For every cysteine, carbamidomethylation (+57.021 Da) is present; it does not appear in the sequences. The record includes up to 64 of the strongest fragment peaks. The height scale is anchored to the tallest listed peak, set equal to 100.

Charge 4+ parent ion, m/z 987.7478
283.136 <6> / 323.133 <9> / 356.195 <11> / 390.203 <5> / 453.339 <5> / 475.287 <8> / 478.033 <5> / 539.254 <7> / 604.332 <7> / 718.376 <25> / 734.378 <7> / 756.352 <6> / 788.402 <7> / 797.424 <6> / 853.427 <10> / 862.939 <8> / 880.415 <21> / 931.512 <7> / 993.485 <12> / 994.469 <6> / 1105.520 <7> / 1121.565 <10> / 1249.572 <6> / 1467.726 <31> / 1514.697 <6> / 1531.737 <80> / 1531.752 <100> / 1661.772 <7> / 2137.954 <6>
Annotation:
  475.287 y4
  604.332 y5 +E
  880.415 y7 +M[Oxidation]E
  993.485 y8 +L
  1121.565 y9 +Q
  1531.737 y13
  356.195 b3 +NQL
  756.352 b7
  718.376 b13(2+)
  797.424 b15(2+) +AS
  1514.697 y13-NH3
  788.402 b15-H2O(2+)
  390.203 int FLE
  539.254 int PNAQQ
ID: NQLDLDGKPNLNLASFVSTFLEPNAQQLM[Oxidation]EENLTK (90%)
PTMs: oxidation on M29 | Formula: C172H275N45O59S | Cleavages seen: 10 of 34 | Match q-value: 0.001

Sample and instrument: The sample derives from Verticillium dahliae JR2. Conditions of this sample: strain: JR2; material: mycelium; medium: potato dextrose medium; time: 72 h growth; extract: GFP-Trap affinity pull-down. Protease used: trypsin. Tandem mass spectra were obtained on Q Exactive HF. These are deconvoluted peaks, so an ion of higher charge, the precursor included, can appear at its 1+ m/z.